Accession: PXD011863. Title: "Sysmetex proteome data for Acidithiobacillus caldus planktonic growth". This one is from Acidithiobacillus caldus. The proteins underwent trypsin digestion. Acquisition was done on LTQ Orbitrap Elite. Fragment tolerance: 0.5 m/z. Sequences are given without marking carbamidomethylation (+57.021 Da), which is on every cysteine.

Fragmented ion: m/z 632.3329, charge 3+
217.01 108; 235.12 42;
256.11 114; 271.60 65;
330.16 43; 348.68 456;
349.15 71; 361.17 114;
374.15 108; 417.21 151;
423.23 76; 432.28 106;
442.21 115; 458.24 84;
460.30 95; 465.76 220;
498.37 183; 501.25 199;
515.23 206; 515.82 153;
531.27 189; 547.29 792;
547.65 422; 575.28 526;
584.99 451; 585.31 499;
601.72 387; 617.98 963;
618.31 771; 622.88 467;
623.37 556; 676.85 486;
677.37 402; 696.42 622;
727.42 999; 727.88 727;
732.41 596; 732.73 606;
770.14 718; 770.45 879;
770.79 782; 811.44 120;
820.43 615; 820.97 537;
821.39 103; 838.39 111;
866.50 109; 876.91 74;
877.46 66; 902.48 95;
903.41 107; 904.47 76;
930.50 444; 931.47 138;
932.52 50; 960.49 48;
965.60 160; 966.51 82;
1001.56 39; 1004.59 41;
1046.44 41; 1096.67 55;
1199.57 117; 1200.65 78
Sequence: (carb)-VLWTWHVPHPGPAGAAR
Posterior probability: 0.80
Interpreted peaks:
256.11 b2
271.60 y6^2
348.68 y8^2
374.15 y4
417.21 y9^2
442.21 b3
465.76 y10^2
515.23 y11^2 or a4
547.29 y15^3
585.31 y16^3
676.85 y13^2
696.42 y8
727.42 y14^2
811.44 y15-18^2
820.43 y15^2
838.39 a6
866.50 b6
876.91 y16^2
930.50 y10
931.47 y10 iso1
965.60 b7
966.51 b7 iso1
1199.57 b9
1200.65 b9 iso1